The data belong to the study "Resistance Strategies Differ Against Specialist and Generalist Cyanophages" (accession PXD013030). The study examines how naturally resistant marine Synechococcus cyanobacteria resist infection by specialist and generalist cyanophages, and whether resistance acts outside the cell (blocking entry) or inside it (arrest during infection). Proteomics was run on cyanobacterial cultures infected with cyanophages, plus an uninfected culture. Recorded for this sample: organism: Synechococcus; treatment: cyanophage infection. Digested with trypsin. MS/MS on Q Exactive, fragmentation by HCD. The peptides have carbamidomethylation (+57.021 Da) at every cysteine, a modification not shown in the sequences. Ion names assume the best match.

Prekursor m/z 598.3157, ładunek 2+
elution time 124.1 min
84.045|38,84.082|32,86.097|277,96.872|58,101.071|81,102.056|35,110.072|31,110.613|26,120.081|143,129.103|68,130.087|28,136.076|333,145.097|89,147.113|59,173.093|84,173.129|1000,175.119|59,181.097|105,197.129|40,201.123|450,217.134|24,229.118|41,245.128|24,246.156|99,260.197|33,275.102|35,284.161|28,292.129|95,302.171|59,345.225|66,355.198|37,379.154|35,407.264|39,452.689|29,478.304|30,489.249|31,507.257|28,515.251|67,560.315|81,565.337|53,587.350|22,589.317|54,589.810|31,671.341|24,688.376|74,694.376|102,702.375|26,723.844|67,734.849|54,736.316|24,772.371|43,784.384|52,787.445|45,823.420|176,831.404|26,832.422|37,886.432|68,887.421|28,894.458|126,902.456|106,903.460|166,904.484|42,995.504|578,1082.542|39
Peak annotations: immonium E-H2O = 84.045, immonium K-NH3 = 84.082, immonium L/I = 86.097, immonium E = 102.056, immonium F = 120.081, y1-H2O = 129.103, y1-NH3 = 130.087, internal TA-CO = 145.097, y1 = 147.113, internal TA = 173.093, a2 = 173.129, b2 = 201.123, y2 = 260.197, b3-H2O = 284.161, b3 = 302.171, b4-H2O = 355.198, y3 = 407.264, y4 = 478.304, y9-H2O++ = 489.249, y5 = 565.337, y6 = 694.376, y7 = 823.420, y8 = 894.458, y9 = 995.504
Assignment: TVTAEESAFLK
Confidence in the match: near certain
Chemical formula: C53H86N12O19
Matched intensity: 60%
Backbone bonds with an ion: 9 of 10
Residues the ladder does not order: T1-V2